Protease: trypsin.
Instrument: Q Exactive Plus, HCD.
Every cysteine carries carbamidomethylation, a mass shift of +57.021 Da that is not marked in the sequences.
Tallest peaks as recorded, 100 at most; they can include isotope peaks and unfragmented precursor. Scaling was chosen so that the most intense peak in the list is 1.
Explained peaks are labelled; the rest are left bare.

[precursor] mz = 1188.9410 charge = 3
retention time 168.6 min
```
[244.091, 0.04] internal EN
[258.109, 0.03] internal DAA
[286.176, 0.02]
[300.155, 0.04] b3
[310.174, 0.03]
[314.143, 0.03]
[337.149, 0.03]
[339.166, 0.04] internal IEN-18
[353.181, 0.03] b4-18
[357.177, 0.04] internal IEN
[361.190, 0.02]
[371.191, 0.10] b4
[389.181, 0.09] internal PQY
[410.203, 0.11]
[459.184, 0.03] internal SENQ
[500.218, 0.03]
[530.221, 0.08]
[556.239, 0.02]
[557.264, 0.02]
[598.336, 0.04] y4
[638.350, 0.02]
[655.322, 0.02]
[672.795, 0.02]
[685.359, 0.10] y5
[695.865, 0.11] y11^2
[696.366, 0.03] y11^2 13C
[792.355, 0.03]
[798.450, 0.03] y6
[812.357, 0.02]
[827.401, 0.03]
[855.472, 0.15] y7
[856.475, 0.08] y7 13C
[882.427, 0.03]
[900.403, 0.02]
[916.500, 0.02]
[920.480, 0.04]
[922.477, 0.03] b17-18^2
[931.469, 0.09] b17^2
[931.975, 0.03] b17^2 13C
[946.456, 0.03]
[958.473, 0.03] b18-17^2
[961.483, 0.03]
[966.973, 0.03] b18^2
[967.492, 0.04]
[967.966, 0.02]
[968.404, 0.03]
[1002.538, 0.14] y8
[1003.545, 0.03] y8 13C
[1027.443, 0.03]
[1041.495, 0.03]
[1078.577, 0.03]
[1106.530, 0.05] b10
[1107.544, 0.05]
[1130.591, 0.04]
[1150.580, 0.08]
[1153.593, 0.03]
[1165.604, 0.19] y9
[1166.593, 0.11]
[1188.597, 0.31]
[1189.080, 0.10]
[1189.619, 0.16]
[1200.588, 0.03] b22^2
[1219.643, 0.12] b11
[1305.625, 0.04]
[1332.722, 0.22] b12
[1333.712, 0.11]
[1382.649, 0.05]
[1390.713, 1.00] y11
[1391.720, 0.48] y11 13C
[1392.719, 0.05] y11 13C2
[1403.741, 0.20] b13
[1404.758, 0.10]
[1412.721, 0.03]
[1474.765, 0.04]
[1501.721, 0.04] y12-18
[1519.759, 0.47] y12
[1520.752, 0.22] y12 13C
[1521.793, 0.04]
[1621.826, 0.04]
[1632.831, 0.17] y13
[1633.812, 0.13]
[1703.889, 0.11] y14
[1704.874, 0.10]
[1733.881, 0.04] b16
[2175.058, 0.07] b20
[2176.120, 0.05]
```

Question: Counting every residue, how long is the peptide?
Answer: 31 residues in total.

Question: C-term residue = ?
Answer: R, arginine.

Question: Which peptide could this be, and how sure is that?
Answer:
1. LDAAIENIEHLLASENQAIEPQYFGLSYLFR (firm)

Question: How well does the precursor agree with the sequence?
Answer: The deviation from the calculated m/z of 1188.9385 is +2.1 ppm.

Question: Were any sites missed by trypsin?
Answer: No missed cleavages.